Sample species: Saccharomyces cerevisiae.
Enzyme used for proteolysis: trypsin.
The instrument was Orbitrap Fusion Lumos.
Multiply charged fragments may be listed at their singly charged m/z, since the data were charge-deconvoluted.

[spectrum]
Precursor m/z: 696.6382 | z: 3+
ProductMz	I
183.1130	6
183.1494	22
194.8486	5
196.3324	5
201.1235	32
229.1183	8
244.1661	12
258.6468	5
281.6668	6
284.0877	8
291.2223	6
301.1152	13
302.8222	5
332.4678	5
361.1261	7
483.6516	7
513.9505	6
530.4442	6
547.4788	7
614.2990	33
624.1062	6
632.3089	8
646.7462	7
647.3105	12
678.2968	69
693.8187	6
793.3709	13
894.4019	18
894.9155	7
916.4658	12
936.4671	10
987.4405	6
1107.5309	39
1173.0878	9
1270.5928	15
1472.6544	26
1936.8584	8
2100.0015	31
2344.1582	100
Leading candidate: NGESDLSDYGNSNTEETKK
Match probability: 90%
PTMs: none; Elemental formula: C83H130N24O39; Mass error: +0.0 ppm; Matched intensity: 24%; Cleavages seen: 7 of 18; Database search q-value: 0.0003; From protein: Protein BFR2 (BFR2, Q06631); Position in protein: 38-56; Species: Saccharomyces cerevisiae; Observed mass: 2086.893 Da
Peak labels: y10 (1107.5309), y13 (1472.6544), y16++ (894.4019), y11 (1270.5928), y14++ (793.3709), b3 (301.1152), y8 (936.4671), b3-NH3 (284.0877), y18++ (987.4405)